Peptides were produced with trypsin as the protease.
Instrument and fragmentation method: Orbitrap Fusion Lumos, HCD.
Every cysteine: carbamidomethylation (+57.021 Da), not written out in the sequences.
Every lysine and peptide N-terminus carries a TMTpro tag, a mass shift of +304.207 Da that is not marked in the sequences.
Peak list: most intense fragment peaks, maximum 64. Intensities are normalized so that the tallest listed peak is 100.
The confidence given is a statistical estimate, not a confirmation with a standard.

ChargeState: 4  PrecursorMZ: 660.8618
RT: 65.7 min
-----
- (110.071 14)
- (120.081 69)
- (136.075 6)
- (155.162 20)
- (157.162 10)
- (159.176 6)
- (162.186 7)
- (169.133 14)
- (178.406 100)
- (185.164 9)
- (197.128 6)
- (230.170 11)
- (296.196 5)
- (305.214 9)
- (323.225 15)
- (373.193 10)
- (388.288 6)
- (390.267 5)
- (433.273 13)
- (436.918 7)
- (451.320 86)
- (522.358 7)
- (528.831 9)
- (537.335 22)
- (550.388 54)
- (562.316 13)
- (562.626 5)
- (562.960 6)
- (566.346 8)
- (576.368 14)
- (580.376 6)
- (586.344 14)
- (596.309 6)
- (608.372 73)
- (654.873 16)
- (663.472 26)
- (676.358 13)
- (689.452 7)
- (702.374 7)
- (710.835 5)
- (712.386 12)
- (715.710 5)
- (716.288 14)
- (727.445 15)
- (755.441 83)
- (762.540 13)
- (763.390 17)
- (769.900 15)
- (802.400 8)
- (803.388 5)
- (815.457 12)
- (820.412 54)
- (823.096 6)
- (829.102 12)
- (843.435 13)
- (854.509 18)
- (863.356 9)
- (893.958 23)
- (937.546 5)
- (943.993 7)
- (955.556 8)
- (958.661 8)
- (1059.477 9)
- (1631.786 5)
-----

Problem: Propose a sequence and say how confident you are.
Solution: {"QENSGPPENYDFPVVIVK": "99%"}

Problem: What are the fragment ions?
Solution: 120.081: F immonium; 136.075: Y immonium; 296.196: internal-PVV; 305.214: whole tag; 433.273: b1; 451.320: y1; 550.388: y2; 562.316: b2; 663.472: y3; 676.358: b3; 716.288: internal-PPENYD; 762.540: y4; 763.390: b4; 802.400: b5-H2O; 803.388: b5-NH3; 820.412: b5; 958.661: y6

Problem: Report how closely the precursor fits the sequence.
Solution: Calc. m/z 660.8596, error +3.4 ppm.

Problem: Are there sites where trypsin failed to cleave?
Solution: Count: 0.